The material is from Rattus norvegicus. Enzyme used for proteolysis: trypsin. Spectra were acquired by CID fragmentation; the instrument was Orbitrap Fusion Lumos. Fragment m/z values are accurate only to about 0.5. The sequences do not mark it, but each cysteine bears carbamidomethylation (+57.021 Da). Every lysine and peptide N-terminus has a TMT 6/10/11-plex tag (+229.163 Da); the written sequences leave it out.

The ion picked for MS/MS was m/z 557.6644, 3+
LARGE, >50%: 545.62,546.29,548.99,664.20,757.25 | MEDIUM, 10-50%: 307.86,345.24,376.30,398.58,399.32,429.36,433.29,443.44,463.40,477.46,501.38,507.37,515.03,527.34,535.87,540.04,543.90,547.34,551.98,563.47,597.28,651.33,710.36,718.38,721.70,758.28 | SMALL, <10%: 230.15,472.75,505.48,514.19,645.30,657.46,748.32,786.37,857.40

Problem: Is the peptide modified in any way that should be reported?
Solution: Modifications to report: none.

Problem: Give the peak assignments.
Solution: 376.30 y1 +K | 433.29 y2 +G | 546.29 y3 +L | 718.38 y5 +GD | 472.75 y7(2+) +PE | 664.20 y10(2+) +LRL | 345.24 b1 +D | 307.86 b3(2+) +LR | 477.46 b6(2+) +LPE | 563.47 b8(2+) +GD | 551.98 precursor-H2O(3+) | 547.34 y3 isotope

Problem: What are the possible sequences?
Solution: DLRLPEGDLGK
Chance of being right: 99%

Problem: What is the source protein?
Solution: Eukaryotic translation initiation factor 5A-1 (Eif5a, Q3T1J1), residues 111 to 121; the same sequence is also encoded elsewhere (other genes: 1).

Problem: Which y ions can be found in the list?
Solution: y1, y2, y3, y5, y7 and y10.

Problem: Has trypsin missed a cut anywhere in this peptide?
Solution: Cleavage did not occur after R3; the total is 1.